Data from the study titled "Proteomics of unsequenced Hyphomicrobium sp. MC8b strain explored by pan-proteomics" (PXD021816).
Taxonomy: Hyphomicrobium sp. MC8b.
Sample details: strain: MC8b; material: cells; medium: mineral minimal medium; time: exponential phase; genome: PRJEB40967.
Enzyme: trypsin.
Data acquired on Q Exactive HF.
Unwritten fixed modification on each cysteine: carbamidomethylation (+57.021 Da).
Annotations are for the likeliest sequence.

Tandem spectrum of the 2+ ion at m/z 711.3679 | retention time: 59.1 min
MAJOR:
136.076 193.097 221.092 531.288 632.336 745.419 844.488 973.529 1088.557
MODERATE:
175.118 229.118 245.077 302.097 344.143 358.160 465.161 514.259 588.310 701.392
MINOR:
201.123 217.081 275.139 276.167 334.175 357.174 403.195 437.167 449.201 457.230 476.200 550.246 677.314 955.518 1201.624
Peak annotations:
ion	m/z
immonium Y	136.076
y1	175.118
a2	193.097
internal ID-CO	201.123
internal DE-CO	217.081
b2	221.092
internal ID	229.118
internal DE	245.077
y2	276.167
b3	334.175
internal DEV	344.143
internal TPSA	357.174
internal IDE	358.160
b4	449.201
internal IDEV	457.230
y5-NH3	514.259
y5	531.288
y6	632.336
b6	677.314
y7	745.419
y8	844.488
y9-H2O	955.518
y9	973.529
y10	1088.557
Suggested sequence: GYIDEVITPSATR
Probability: 0.99
PTMs: none | Elemental formula: C62H100N16O22 | Monoisotopic mass: 1420.7198 Da | Mass error: +1.0 ppm | Matched intensity: 91% | Protein match: Propionyl-CoA carboxylase beta chain (SAMN04488557_1583, A0A1I7NCN1) | Observed mass: 1420.721 Da